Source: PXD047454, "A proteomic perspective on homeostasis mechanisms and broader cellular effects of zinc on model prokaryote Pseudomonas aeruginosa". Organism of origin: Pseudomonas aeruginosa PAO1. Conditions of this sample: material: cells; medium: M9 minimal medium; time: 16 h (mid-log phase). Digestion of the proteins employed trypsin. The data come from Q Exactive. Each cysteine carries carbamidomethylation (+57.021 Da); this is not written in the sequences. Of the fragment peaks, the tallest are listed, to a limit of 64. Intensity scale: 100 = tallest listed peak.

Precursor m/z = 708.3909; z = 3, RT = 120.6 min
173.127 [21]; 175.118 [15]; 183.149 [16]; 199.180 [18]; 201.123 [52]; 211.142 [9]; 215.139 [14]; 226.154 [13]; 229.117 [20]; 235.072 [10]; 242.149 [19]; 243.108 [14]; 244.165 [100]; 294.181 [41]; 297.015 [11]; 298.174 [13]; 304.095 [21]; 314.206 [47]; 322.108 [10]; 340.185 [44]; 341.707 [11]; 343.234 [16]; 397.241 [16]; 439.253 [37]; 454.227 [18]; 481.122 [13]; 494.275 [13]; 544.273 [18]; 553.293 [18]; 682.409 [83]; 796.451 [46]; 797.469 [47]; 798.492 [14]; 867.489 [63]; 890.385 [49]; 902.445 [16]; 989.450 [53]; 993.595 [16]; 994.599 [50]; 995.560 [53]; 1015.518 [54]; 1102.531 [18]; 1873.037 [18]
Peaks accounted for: 244.17 [y2] | 343.23 [y3] | 682.41 [y6] | 341.71 [y6++] | 796.45 [y7] | 867.49 [y8] | 995.56 [y9] | 902.45 [b8] | 1015.52 [b9] | 226.15 [y2-H2O] | 211.14 [b2-NH3] | 340.19 [int PIE] | 439.25 [int PIEV] | 454.23 [int NPIE]
Suggested sequence: VKNQVM[+15.9949]EGLLQANPIEVPK (90%)
PTMs: oxidation on M6
Calculated monoisotopic mass: 2122.1456 Da
Bonds covered: 8 of 18
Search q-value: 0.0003
Protein match: Trigger factor (tig, Q9I2U2)
Protein's organism: Pseudomonas aeruginosa
Observed mass: 2122.151 Da